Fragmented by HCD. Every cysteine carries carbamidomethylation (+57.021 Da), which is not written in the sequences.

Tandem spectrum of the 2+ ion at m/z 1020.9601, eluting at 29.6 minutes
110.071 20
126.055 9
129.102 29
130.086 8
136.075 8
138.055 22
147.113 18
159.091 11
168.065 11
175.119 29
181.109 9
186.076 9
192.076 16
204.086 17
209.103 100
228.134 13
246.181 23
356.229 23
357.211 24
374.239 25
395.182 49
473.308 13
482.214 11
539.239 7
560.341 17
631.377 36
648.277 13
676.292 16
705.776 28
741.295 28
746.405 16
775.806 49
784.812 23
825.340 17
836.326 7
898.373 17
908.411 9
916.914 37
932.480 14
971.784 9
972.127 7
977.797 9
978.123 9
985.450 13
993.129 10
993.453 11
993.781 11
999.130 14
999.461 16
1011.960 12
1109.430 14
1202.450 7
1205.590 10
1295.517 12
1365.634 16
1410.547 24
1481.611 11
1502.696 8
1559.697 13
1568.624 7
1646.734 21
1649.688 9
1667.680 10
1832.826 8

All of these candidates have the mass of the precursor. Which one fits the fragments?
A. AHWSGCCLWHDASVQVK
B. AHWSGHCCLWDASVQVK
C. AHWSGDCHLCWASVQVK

B, peptide AHWSGHCCLWDASVQVK.

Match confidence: 0.99
Peak assignments:
b(2)	209.103
b(3)	395.182
b(13)-H2O++	775.806
y(15)++	916.914
y(6)	631.377
y(1)-H2O	129.102
b(12)++	741.295
b(11)++	705.776
y(3)	374.239
y(3)-NH3	357.211
b(11)	1410.547
y(3)-H2O	356.229
y(2)	246.181
b(13)++	784.812
y(14)	1646.734
immonium H	110.071
y(1)	147.113
b(14)-H2O++	825.340
y(5)	560.341
b(15)++	898.373
b(6)	676.292
y(7)	746.405
y(11)	1365.634
b(9)	1109.430
y(8)	932.480
y(13)	1559.697
y(16)++	985.450
y(4)	473.308
VQ internal	228.134
b(10)	1295.517
parent-H2O++	1011.960
immonium W	159.091
b(4)	482.214
y(10)	1205.590
b(14)	1667.680
a(2)	181.109
b(14)-H2O	1649.688
y(1)-NH3	130.086
y(15)	1832.826
y(12)	1502.696
b(5)	539.239
b(7)	836.326
b(13)	1568.624